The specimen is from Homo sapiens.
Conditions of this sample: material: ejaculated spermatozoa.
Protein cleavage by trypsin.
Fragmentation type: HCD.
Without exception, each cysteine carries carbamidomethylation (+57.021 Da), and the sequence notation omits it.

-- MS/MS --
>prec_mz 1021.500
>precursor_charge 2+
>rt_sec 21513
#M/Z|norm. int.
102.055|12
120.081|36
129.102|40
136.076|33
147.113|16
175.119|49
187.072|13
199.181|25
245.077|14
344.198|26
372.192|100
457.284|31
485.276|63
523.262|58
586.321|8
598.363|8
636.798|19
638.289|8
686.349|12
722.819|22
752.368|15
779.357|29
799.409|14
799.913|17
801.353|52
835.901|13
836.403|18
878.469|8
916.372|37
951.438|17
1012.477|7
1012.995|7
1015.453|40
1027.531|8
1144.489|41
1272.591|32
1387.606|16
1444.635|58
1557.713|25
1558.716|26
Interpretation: (pyro)-QFIILGDKEVDYDSNFR - 0.99
Theoretical neutral mass: 2040.9793 Da
Backbone bonds with an ion: 12 of 16
From protein: Dynein axonemal heavy chain 10 (DNAH10, Q8IVF4)
Taxon: Homo sapiens
Measured neutral mass: 2040.985 Da
Residues whose order the peaks leave open: Q1-I3, S14-F16
Peak assignments: {"102.055": "imm E", "120.081": "imm F", "136.076": "imm Y", "175.119": "y1", "344.198": "a3", "372.192": "b3", "457.284": "a4", "485.276": "b4", "523.262": "y4", "598.363": "b5", "636.798": "y10++", "638.289": "y5", "722.819": "y12++", "779.357": "y13++", "801.353": "y6", "835.901": "y14++", "836.403": "y14++ isotope", "916.372": "y7", "1012.477": "precursor-H2O++", "1012.995": "precursor-NH3++", "1015.453": "y8", "1027.531": "b9", "1144.489": "y9", "1272.591": "y10", "1387.606": "y11", "1444.635": "y12", "1557.713": "y13", "1558.716": "y13 isotope"}